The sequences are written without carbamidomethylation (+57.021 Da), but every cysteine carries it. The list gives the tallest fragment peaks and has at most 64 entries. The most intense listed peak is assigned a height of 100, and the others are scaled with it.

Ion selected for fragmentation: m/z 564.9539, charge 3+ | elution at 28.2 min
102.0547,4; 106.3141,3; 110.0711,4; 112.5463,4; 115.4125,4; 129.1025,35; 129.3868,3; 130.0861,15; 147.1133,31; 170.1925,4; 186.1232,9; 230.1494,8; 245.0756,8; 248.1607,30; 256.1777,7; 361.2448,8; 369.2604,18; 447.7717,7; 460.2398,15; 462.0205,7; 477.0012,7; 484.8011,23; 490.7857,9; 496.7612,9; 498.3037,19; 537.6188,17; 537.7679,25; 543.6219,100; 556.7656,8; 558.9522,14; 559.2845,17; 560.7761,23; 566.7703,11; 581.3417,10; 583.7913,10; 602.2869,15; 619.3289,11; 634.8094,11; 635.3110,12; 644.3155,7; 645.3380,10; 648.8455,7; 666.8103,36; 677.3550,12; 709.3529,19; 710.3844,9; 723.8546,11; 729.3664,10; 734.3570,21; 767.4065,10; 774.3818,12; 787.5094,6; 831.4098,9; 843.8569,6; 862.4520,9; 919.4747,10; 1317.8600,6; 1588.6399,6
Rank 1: RVLEM[Oxidation]EGKDEEITK
Certainty: secure, 99%
Other contenders: nothing close
Modifications: oxidation on M5
Matched intensity: 66%
Protein: Filamin-A-interacting protein 1 (FILIP1, Q7Z7B0)
Protein positions: 386-399
Protein's organism: Homo sapiens
Precursor neutral mass: 1691.840 Da
Fragment ions:
  102.0547 immonium E
  129.1025 y1-H2O
  130.0861 y1-NH3
  147.1133 y1
  186.1232 GK internal
  230.1494 y2-H2O
  245.0756 DE internal
  248.1607 y2
  256.1777 b2
  361.2448 y3
  369.2604 b3
  460.2398 y8(2+)
  498.3037 b4
  537.7679 b9(2+)
  543.6219 parent-CH4SO(3+)
  558.9522 parent-H2O(3+)
  559.2845 parent-NH3(3+)
  581.3417 b5-CH4SO
  602.2869 b10(2+)
  619.3289 y5
  645.3380 b5
  666.8103 b11(2+)
  710.3844 b6-CH4SO
  734.3570 y6
  767.4065 b7-CH4SO
  774.3818 b6
  831.4098 b7
  862.4520 y7
  919.4747 y8

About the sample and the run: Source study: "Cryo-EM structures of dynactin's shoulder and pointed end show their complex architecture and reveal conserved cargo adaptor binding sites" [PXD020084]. The sample material stems from Homo sapiens. Protease for the digest: trypsin. Acquisition was done on Orbitrap Fusion Lumos.